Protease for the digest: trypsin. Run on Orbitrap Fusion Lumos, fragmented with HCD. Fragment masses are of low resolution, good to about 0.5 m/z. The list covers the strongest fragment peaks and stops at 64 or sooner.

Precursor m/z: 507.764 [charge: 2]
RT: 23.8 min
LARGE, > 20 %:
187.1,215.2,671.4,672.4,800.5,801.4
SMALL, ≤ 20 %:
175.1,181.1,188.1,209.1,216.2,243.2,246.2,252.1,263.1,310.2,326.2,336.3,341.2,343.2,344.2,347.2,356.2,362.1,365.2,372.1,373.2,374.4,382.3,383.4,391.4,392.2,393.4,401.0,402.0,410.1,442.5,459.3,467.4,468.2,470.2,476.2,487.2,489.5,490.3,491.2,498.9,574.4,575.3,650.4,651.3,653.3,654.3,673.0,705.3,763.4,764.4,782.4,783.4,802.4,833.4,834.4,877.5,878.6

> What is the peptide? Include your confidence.
1) TLEPSNPTR [99%]

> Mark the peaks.
175.1 y1; 187.1 a2; 215.2 b2; 326.2 b3-H2O; 336.3 y6++; 344.2 b3; 356.2 y3-NH3; 373.2 y3; 374.4 y3 isotope; 487.2 y4; 574.4 y5; 575.3 y5 isotope; 654.3 y6-NH3; 671.4 y6; 672.4 y6 isotope; 782.4 y7-H2O; 800.5 y7; 801.4 y7 isotope

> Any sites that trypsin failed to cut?
No, none.